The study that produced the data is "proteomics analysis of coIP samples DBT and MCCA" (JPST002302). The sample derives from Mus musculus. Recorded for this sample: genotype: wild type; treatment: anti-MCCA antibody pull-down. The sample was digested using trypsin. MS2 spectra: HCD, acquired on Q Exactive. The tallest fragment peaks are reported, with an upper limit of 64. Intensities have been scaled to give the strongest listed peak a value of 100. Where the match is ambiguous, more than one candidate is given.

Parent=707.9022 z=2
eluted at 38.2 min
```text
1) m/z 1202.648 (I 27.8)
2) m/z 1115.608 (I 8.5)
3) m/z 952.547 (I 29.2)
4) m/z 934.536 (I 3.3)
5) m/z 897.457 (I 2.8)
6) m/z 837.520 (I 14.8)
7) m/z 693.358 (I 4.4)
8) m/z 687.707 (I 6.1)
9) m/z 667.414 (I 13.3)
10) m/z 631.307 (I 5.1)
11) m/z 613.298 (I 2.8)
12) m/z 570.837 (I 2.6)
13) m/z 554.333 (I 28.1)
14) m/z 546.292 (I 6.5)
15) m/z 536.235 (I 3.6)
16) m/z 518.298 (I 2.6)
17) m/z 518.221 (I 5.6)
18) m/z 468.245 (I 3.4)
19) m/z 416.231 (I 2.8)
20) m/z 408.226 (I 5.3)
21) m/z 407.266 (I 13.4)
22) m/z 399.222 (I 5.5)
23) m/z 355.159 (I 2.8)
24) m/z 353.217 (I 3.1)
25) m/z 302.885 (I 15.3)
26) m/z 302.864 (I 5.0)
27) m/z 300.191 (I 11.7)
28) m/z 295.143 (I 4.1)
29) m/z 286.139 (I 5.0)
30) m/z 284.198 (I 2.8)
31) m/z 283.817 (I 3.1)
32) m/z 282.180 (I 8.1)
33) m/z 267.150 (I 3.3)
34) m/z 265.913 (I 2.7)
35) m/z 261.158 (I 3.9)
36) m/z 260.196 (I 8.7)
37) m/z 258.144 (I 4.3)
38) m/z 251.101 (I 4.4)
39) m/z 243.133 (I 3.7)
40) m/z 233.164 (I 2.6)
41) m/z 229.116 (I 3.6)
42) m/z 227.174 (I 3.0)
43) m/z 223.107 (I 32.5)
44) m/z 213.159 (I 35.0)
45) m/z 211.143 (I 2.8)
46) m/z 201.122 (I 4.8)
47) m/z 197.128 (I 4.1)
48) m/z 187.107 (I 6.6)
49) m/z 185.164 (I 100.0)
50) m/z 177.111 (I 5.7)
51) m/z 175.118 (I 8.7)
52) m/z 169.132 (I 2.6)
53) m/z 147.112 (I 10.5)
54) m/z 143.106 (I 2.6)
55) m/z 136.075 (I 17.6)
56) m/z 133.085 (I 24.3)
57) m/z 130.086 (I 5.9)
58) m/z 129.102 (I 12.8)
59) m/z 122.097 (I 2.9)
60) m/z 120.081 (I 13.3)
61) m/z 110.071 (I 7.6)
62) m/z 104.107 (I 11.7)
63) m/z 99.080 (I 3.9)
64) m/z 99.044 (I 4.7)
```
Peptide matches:
#1 LVSYN[Deamidated]GIIFFLK	high, 99%
Mods: deamidation on N5 | Formula: C71H107N13O17 | Theoretical neutral mass: 1413.7908 Da | Precursor mass error: -0.7 ppm | Intensity explained: 71% | Backbone bonds with an ion: 9 of 11 | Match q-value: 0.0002
Peak labels: 120.081 -> F immonium; 129.102 -> y1-H2O; 130.086 -> y1-NH3; 136.075 -> Y immonium; 147.112 -> y1; 185.164 -> a2; 187.107 -> int(VS); 213.159 -> b2; 223.107 -> int(SY-CO); 227.174 -> int(II); 233.164 -> int(IF-CO); 251.101 -> int(SY); 260.196 -> y2; 261.158 -> int(IF); 267.150 -> int(FF-CO); 282.180 -> b3-H2O; 284.198 -> int(GII); 286.139 -> int(N[Deamidated]GI); 295.143 -> int(FF); 300.191 -> b3; 399.222 -> int(N[Deamidated]GII); 407.266 -> y3; 408.226 -> int(IFF); 554.333 -> y4; 667.414 -> y5; 837.520 -> y7; 952.547 -> y8; 1115.608 -> y9; 1202.648 -> y10